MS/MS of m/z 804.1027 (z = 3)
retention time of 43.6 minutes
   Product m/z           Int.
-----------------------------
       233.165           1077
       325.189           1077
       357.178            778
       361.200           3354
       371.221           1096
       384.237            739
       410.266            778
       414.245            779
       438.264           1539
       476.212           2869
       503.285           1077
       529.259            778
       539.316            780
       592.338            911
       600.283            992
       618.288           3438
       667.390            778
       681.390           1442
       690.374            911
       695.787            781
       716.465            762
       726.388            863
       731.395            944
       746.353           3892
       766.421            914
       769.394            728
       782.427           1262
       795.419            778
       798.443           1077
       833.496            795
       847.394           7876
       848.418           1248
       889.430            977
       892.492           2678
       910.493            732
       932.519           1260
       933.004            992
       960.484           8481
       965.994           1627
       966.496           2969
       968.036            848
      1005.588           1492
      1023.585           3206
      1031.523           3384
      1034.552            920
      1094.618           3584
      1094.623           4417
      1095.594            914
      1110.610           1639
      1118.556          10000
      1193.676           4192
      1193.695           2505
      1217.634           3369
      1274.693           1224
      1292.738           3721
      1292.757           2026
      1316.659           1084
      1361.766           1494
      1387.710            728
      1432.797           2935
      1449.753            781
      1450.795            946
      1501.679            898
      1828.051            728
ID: APGVLATGVGSIAVVSAITQAADWR, high
Modified residues: none | Monoisotopic mass: 2409.3016 Da | Precursor mass error: -6.4 ppm | Organism: Klebsiella pneumoniae | Observed mass: 2409.286 Da | Residues whose order the peaks leave open: A1-V4, A6-G8, G10-S11, W24-R25
Interpreted peaks: b4 (325.189), y2 (361.200), int(SIAV) (371.221), b5 (438.264), y3 (476.212), y4-H2O (529.259), int(PGVLAT) (539.316), b7-H2O (592.338), y5-H2O (600.283), y5 (618.288), b8 (667.390), y6 (746.353), b9 (766.421), parent-NH3+++ (798.443), y7 (847.394), b11-H2O (892.492), b11 (910.493), y8 (960.484), b12-H2O (1005.588), b12 (1023.585), y9 (1031.523), y21-H2O++ (1034.552), b13 (1094.618), y10 (1118.556), b14 (1193.695), y11 (1217.634), b15-H2O (1274.693), b15 (1292.757), y12 (1316.659), b16-H2O (1361.766), y13 (1387.710), b17-H2O (1432.797), b17 (1450.795)

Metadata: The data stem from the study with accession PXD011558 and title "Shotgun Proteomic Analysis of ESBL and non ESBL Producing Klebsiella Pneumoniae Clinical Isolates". Sample species: Klebsiella pneumoniae subsp. pneumoniae KP5-1. Enzymatic digestion was performed using trypsin. Measured on TripleTOF 5600.